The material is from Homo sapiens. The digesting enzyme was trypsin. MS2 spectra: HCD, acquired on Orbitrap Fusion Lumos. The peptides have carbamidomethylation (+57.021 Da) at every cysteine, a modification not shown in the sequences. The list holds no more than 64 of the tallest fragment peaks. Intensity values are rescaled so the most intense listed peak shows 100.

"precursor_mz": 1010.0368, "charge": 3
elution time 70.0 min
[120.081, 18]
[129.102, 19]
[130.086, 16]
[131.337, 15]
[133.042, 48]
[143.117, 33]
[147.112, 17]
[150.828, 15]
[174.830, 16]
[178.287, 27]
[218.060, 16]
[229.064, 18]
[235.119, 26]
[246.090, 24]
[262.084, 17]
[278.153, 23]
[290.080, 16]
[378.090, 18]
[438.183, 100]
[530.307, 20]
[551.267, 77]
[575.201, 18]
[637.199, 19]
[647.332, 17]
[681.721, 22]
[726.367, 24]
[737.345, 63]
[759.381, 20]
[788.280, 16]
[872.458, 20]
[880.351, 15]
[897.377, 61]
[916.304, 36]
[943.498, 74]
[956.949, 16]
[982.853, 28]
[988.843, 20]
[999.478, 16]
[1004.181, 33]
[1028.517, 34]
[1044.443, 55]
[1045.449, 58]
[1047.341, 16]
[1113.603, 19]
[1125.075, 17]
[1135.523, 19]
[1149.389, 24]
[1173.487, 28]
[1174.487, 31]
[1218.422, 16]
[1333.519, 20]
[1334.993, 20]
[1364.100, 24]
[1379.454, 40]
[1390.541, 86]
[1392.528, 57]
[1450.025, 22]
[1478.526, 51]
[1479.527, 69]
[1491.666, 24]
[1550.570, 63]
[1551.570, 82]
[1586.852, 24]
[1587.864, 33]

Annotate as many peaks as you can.
120.081  F immonium
129.102  y1-H2O+
130.086  y1-NH3+
133.042  C(cam) immonium
147.112  y1+
218.060  int CG
229.064  b2-NH3+
246.090  b2+
262.084  int TC
278.153  y2+
290.080  int CE
378.090  int CGC
438.183  y3+
551.267  y4+
681.721  b12-NH3++
737.345  y5+
880.351  y6-NH3+
897.377  y6+
916.304  b8+
1044.443  y7+
1045.449  y7+ iso1
1047.341  b9+
1173.487  y8+
1174.487  y8+ iso1
1333.519  y9+
1379.454  b12+
1390.541  y10+
1478.526  b13+
1479.527  b13+ iso1
1550.570  y11+
1551.570  y11+ iso1

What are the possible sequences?
MNDGSCNHMTCAVCGCEFCWLCMK
Est. probability: 99%
Other contenders: none close

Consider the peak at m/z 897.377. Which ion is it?
Peak m/z 897.377 -> y6+: the last 6 residues (CWLCMK), charge 1+.

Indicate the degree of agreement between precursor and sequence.
By calculation the m/z is 1010.0357, which means an error of +1.1 ppm.

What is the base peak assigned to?
m/z 438.183 is y3+: the last 3 residues (CMK), charge 1+.

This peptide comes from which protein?
E3 ubiquitin-protein ligase RNF19B (RNF19B, Q6ZMZ0), residues 297 to 320 (shared; other genes: 1).